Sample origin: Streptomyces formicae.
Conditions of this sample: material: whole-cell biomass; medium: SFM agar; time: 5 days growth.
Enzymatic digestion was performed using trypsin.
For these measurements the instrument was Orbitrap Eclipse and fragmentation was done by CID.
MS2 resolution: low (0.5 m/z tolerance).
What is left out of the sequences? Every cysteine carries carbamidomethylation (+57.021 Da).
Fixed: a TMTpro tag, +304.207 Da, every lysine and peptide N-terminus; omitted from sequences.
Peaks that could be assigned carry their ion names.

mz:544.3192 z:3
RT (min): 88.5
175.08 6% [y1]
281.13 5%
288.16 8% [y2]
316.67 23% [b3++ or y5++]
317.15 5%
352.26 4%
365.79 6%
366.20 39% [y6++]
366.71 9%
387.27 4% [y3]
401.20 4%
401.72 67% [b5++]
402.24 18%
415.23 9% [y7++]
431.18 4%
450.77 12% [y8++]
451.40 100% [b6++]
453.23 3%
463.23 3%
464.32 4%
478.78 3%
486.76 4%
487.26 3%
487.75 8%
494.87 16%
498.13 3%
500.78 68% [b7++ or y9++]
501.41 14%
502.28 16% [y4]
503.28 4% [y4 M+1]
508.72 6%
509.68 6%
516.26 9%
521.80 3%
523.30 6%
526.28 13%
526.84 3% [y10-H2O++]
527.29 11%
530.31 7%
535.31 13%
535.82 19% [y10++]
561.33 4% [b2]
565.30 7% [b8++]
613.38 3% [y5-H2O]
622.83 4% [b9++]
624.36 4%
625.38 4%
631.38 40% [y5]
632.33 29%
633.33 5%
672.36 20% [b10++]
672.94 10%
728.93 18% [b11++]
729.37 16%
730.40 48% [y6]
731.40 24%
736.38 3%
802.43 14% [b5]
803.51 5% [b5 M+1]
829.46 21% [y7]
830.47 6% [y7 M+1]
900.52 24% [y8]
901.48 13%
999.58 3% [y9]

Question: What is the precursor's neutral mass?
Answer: In daltons, 1629.936, from (m/z − 1.00728) × 3.

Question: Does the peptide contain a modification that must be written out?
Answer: No, there is none to report.

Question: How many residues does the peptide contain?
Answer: Residues: 12.

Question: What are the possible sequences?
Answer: QQAVAVVEDVLR, probability 0.99

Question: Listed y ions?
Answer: y1, y2, y3, y4, y5, y6, y7, y8, y9 and y10.

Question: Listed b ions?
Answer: b2, b5, b6, b8, b9, b10 and b11.